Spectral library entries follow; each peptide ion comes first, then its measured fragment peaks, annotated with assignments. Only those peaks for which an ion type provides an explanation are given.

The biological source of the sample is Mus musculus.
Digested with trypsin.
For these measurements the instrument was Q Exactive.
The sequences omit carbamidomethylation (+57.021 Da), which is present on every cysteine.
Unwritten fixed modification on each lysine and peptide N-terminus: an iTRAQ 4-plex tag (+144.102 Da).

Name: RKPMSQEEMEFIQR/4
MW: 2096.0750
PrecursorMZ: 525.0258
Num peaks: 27
102.055 25 imm(E)
104.053 15 imm(M)
120.081 44 imm(F)
145.108 15 intact tag
175.119 50 y1
261.090 9 internal EM
286.151 25 y2-NH3
303.177 41 y2
339.536 8 b6+++
382.549 13 b7+++
401.253 10 b4++
416.262 50 y3
425.564 8 b8+++
435.765 16 b5-H2O++
444.770 10 b5++
499.794 13 b6-H2O++
508.800 49 b6++
563.330 75 y4
564.808 11 b7-NH3++
573.321 84 b7++
628.836 8 b8-H2O++
637.843 100 b8++
674.363 18 y5-H2O
692.373 46 y5
703.363 17 b9++
767.885 11 b10++
823.414 21 y6
Confidence in the match: 0.99